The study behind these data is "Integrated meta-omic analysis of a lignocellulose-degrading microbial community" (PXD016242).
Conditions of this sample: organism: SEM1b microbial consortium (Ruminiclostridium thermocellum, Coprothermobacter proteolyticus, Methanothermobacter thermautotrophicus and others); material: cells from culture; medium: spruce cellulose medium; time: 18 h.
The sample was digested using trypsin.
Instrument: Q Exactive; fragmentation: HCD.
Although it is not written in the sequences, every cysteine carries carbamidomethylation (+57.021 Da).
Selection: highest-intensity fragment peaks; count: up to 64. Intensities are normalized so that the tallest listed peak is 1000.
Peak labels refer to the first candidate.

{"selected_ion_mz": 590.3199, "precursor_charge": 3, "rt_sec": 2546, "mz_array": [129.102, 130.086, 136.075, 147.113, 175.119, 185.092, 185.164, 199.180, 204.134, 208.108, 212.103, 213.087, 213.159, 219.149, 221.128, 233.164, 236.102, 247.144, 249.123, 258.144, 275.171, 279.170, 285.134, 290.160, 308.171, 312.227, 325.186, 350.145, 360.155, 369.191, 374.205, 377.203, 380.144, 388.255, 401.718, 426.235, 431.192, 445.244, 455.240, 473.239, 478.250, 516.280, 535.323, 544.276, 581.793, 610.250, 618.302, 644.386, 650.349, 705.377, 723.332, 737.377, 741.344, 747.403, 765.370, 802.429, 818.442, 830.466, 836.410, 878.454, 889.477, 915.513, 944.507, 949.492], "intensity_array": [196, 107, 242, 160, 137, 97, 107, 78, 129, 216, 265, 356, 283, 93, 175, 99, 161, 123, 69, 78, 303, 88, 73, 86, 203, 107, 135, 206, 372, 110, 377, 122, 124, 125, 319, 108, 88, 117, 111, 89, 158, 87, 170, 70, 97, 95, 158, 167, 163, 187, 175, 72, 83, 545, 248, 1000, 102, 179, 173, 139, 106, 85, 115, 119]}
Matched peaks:
147.113: y1
377.203: y3
478.250: y4
705.377: y6
802.429: y7
401.718: y7(2+)
915.513: y8
249.123: b2
741.344: b6
129.102: y1-18
130.086: y1-17
258.144: y2-18
610.250: b5-18
723.332: b6-18
836.410: b7-18
221.128: a2
325.186: internal IPN
380.144: internal SEY
426.235: internal PNLT
136.075: Imm-Y
Best candidate: TFSEYLLIPNLTTEK
Estimated confidence: firm
Bond coverage: 8 of 14
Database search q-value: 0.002